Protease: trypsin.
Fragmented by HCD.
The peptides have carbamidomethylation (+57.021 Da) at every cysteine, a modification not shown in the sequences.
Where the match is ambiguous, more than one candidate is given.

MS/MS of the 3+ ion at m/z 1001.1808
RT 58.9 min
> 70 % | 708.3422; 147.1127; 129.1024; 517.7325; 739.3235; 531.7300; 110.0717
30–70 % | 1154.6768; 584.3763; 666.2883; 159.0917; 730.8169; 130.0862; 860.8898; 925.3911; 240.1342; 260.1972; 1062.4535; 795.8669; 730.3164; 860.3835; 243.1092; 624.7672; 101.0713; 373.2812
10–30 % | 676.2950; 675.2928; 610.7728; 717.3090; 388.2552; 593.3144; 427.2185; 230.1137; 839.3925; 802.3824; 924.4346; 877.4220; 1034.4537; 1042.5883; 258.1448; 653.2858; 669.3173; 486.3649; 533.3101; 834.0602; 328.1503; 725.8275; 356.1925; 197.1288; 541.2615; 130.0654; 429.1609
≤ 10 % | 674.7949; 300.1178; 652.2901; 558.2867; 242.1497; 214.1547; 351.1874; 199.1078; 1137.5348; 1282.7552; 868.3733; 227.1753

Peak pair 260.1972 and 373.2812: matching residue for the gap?
Subtraction gives 113.0840, which matches the residue mass of leucine or isoleucine (L/I) (113.0841).

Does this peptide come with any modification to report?
No modifications to list.

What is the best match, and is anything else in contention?
- RGHIEDCGHWTQIEKPTEVNQILIK	99%

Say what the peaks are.
101.0713 [Imm-Q], 110.0717 [Imm-H], 129.1024 [y(1)-H2O], 130.0862 [y(1)-NH3], 147.1127 [y(1)], 159.0917 [Imm-W], 199.1078 [internal PT], 214.1547 [internal QI-CO], 227.1753 [internal IL], 230.1137 [internal TQ], 240.1342 [internal EK-H2O], 242.1497 [internal QI], 243.1092 [internal NQ], 258.1448 [internal EK], 260.1972 [y(2)], 328.1503 [internal PTE], 351.1874 [b(3)], 356.1925 [internal NQI], 373.2812 [y(3)], 427.2185 [internal PTEV], 486.3649 [y(4)], 531.7300 [b(9)++], 541.2615 [internal PTEVN], 593.3144 [b(5)], 624.7672 [b(10)++], 666.2883 [b(11)-H2O++], 669.3173 [internal PTEVNQ], 675.2928 [b(11)++], 708.3422 [b(6)], 730.3164 [b(12)-H2O++], 730.8169 [b(12)-H2O++ isotope], 739.3235 [b(12)++], 795.8669 [b(13)++], 860.3835 [b(14)++], 860.8898 [b(14)++ isotope], 868.3733 [b(7)], 924.4346 [b(15)++], 925.3911 [b(8)], 1034.4537 [a(9)], 1062.4535 [b(9)], 1137.5348 [b(19)++], 1154.6768 [y(10)]